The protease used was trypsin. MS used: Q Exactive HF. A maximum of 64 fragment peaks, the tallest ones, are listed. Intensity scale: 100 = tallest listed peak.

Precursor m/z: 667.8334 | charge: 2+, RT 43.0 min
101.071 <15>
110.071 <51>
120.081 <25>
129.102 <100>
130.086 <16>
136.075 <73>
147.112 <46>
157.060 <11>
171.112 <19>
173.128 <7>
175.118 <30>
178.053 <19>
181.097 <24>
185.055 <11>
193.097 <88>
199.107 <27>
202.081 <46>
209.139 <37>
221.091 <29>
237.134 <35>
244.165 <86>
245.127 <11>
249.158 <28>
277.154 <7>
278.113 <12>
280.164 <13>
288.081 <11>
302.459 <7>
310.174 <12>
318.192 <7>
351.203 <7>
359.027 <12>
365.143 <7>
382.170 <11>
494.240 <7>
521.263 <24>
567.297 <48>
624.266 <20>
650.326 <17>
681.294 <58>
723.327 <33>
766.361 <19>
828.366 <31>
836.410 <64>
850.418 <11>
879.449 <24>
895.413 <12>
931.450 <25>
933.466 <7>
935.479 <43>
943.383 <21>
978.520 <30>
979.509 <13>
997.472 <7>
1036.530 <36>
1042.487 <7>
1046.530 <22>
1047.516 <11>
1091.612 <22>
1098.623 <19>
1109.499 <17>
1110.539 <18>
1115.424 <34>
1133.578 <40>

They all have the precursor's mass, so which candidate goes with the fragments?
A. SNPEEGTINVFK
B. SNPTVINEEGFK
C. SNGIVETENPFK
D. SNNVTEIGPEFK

It's B: SNPTVINEEGFK. How many b and y ions match? 6 for A, 9 for B, 4 for C and 4 for D.

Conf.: 99%
Fragment annotation:
120.081,F immonium
129.102,y1-H2O
130.086,y1-NH3
147.112,y1
185.055,b2-NH3
202.081,b2
277.154,y2-NH3
351.203,y3
382.170,b4-H2O
567.297,y10++
723.327,y6
836.410,y7
935.479,y8
1036.530,y9
1133.578,y10
Likely co-fragmented peptide: HVVQNGMIVIPK/2 at m/z 667.88, with b2 237.134, y2 244.165, b7 766.361, b8 879.449, b9 978.520, y10 1098.623